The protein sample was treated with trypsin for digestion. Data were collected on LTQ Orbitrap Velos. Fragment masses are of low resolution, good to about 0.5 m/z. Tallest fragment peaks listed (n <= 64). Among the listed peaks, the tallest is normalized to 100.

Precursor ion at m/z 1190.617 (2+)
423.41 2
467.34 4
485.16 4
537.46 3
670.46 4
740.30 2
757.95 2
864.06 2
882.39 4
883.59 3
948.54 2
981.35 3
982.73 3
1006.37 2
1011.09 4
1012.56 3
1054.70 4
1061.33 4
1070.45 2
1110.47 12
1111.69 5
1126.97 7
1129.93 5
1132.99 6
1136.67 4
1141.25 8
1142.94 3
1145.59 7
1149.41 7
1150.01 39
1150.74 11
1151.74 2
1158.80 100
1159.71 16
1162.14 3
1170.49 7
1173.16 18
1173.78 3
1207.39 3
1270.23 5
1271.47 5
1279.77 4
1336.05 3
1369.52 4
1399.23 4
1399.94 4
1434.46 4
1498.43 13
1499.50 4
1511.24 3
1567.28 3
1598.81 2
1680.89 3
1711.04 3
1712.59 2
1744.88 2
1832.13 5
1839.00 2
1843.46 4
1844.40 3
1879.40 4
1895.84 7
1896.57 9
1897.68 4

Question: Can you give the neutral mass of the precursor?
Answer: The neutral mass is 2379.219 Da, from (m/z − 1.00728) × 2.

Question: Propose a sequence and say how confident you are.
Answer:
* KLKDGKLVVEC(cam)VM(ox)NNVTC(cam)TR (0.99)

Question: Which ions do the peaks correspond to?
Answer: {"b4": 485.16, "y7": 864.06, "b8": 882.39, "b9": 981.35, "y8": 1011.09, "b10 or y9": 1110.47, "b12": 1369.52, "y12": 1498.43, "b15": 1744.88, "y16": 1895.84}

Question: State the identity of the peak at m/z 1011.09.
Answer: m/z 1011.09 represents y8, namely the last 8 residues (MNNVTCTR), charge 1+.

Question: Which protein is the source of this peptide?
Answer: Fatty acid-binding protein 5 (FABP5, Q01469), residues 110 to 129.